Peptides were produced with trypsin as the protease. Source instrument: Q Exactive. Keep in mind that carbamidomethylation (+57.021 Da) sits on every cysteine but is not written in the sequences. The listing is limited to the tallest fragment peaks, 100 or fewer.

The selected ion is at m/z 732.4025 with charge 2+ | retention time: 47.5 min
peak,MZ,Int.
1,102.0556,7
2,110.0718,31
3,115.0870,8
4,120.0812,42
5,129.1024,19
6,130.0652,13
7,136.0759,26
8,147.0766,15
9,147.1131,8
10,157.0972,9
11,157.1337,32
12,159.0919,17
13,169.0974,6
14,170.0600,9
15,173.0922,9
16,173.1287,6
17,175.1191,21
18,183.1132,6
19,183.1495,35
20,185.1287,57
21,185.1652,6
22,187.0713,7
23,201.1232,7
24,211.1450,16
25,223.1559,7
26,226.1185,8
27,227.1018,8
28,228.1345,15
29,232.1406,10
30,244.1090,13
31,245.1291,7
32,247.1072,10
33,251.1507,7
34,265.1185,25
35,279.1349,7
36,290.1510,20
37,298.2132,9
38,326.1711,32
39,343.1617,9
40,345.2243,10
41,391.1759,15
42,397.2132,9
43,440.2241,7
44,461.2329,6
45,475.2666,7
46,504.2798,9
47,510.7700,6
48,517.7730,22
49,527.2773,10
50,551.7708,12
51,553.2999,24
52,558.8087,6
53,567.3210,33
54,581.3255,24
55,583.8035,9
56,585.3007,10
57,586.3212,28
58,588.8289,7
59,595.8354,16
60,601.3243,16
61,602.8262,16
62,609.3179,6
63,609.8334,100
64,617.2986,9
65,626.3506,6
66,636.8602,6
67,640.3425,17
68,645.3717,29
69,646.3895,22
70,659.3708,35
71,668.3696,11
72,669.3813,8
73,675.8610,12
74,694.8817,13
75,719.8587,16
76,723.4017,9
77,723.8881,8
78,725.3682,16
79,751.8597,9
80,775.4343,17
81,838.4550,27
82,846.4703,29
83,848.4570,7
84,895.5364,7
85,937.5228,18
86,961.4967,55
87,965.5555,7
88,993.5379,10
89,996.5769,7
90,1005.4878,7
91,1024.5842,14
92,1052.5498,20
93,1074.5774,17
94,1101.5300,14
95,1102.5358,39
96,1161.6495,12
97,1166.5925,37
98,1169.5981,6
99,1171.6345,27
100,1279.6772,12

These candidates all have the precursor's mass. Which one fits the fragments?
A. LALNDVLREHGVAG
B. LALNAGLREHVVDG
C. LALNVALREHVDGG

A (LALNDVLREHGVAG). Count the b and y ions that match: 21 for A, 9 for B and 9 for C.

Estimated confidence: very strong, 99%
Annotation:
- b(11)++, 609.8334
- b(2), 185.1287
- y(11), 1166.5925
- b(12)++, 659.3708
- a(2), 157.1337
- imm H, 110.0718
- y(8), 838.4550
- b(10)++, 581.3255
- y(10)-H2O++, 517.7730
- y(10), 1052.5498
- y(9), 937.5228
- y(12)++, 640.3425
- y(7), 725.3682
- b(11)-NH3++, 601.3243
- y(2), 147.0766
- y(3)-H2O, 228.1345
- b(9), 1024.5842
- b(13)++, 694.8817
- y(13)++, 675.8610
- b(10), 1161.6495
- y(12), 1279.6772
- b(3), 298.2132
- y(11)++, 583.8035
- p-H2O++, 723.4017
- b(9)-NH3++, 504.2798
- int LND, 343.1617
- p-NH3++, 723.8881
- y(5), 440.2241
- imm E, 102.0556
- b(8), 895.5364
- b(6), 626.3506